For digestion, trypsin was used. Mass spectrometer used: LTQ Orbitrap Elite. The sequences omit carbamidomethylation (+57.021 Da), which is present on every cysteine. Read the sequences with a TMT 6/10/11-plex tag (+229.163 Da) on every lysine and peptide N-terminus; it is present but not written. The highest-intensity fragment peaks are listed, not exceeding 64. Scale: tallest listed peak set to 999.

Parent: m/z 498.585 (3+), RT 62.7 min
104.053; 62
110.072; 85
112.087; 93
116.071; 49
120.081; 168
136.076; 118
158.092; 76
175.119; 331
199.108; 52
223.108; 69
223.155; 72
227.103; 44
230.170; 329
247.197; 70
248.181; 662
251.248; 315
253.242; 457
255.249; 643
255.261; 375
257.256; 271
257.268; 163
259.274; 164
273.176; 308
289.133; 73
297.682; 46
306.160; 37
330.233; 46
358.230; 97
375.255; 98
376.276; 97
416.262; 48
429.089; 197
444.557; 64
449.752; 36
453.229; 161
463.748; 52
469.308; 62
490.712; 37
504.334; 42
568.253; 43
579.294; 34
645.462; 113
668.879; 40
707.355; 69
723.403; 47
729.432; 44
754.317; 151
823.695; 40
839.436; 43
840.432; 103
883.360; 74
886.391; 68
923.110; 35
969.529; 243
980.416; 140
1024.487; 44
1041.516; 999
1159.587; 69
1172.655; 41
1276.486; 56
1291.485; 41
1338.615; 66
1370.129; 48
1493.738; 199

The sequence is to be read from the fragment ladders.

At charge 3+, a precursor m/z of 498.585 gives a neutral mass of 1492.733 Da.

y ladder (C-terminus first), start = water + proton (19.018):
y1 175.119: +156.101 = R
y2 306.160: +131.041 = M
y3 453.229: +147.069 = F
y4 568.253: +115.024 = D
y(n) 754.317: +186.064 = a gap, perhaps W, or A + D, or E + G
y(n) 883.360: +129.043 = E
y(n) 980.416: +97.056 = P
Remainder from the last y ion to MH+: 513.32 = a gap, perhaps Q + R, after taking off the terminal +229.16

b-ion ladder, read starting at the N-terminus, from a single proton (1.007):
b1 358.230: +357.223 = Q with the terminal +229.16
b(n) 1041.516: +683.286 = an open gap
Subtracting water and the last b ion from MH+: 434.21 = an open gap

Joining the ladders at b 358.230 and y 980.416: 156.10 = R

That gives QRPE<186.064>DFMR; these steps do not settle the rest.

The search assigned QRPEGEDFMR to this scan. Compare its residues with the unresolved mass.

The gap of 186.064 is GE, calculated 186.064.
Calculated mass 1492.730 Da; observed 1492.733 Da.

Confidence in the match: confident
Fragment assignments: imm(M) at 104.053 | imm(R-NH3) at 112.087 | imm(F) at 120.081 | y(1)-NH3 at 158.092 | y(1) at 175.119 | intact tag at 230.170 | y(2)-NH3 at 289.133 | b(3)-NH3(2+) at 297.682 | y(2) at 306.160 | a(1) at 330.233 | b(1) at 358.230 | y(3) at 453.229 | b(6)(2+) at 463.748 | y(8)(2+) at 490.712 | y(4) at 568.253 | b(4)-NH3 at 723.403 | y(6) at 754.317 | y(7) at 883.360 | y(8) at 980.416 | b(7)-NH3 at 1024.487 | b(7) at 1041.516 | prec at 1493.738